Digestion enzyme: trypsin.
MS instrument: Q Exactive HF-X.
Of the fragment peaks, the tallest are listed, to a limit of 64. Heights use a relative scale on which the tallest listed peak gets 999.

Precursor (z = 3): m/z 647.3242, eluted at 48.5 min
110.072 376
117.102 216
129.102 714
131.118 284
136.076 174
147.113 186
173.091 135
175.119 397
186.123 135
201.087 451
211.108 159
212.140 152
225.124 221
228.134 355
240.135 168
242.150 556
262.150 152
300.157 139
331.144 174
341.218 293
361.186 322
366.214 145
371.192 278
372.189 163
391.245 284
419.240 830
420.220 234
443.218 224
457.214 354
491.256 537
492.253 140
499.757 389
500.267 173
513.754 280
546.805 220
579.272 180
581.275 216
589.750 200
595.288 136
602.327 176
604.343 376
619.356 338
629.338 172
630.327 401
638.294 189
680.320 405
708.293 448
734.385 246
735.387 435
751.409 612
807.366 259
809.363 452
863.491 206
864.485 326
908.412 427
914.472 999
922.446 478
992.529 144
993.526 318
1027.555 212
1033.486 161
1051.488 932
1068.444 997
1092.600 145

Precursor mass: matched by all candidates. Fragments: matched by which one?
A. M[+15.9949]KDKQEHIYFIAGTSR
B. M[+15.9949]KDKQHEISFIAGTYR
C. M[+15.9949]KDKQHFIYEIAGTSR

It is A, M[+15.9949]KDKQEHIYFIAGTSR. b and y ion matches: 11 for A, 5 for B and 5 for C.

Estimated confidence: 99%
Annotated peaks: 175.12: y1 | 262.15: y2 | 420.22: y4 | 491.26: y5 | 604.34: y6 | 751.41: y7 | 914.47: y8 | 1027.56: y9 | 457.21: b7^2 | 513.75: b8^2 | 595.29: b9^2 | 734.39: y7-NH3 | 212.14: b2-CH4SO | 242.15: IAG internal | 372.19: DKQ internal | 110.07: immonium H | 136.08: immonium Y